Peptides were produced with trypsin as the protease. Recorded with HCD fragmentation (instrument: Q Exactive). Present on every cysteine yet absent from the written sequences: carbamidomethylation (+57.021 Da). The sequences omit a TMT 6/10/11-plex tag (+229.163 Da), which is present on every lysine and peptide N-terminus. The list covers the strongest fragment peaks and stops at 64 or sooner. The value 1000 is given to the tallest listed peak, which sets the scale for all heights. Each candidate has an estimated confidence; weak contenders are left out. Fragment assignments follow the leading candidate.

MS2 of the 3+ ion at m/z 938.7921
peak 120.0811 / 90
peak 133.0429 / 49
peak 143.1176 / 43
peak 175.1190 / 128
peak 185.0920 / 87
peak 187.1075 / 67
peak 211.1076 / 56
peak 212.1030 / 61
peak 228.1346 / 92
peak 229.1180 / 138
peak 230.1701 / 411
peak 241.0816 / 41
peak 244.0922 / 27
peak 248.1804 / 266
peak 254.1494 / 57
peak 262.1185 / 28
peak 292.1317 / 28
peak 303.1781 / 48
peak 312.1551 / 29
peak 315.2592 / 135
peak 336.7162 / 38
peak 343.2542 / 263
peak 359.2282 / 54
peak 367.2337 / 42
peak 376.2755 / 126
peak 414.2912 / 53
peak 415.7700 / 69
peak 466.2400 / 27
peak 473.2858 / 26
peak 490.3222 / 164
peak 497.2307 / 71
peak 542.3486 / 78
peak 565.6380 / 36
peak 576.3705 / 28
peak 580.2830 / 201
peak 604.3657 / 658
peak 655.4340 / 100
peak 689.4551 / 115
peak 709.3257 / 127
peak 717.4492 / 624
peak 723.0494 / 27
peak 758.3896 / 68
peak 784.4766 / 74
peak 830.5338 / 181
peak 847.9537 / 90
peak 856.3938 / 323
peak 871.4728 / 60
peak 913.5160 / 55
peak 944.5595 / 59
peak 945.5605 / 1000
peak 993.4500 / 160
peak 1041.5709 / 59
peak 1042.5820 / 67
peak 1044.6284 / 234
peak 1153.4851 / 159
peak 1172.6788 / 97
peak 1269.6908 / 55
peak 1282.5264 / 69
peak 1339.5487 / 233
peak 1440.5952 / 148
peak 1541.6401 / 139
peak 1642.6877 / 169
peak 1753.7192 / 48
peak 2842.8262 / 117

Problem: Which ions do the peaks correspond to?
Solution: {"120.0811": "imm F", "133.0429": "imm C(cam)", "175.1190": "y1", "228.1346": "NI internal", "229.1180": "LD internal", "230.1701": "intact tag", "244.0922": "EN internal", "262.1185": "FN internal", "292.1317": "YQ internal", "303.1781": "y2", "315.2592": "a1", "343.2542": "b1", "466.2400": "y3", "490.3222": "b2", "497.2307": "y7++", "576.3705": "a3", "580.2830": "y4", "604.3657": "b3", "689.4551": "a4", "709.3257": "y5", "717.4492": "b4", "830.5338": "b5", "856.3938": "y6", "945.5605": "b6", "993.4500": "y7", "1044.6284": "b7", "1153.4851": "y8", "1172.6788": "b8", "1282.5264": "y9", "1339.5487": "y10", "1440.5952": "y11", "1541.6401": "y12", "1642.6877": "y13", "1753.7192": "y14-NH3"}

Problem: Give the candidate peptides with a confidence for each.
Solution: LFNILDVQTTTGECHFENYQR
Est. probability: 99%

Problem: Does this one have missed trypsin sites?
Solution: No missed sites.

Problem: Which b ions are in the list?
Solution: b1, b2, b3, b4, b5, b6, b7 and b8.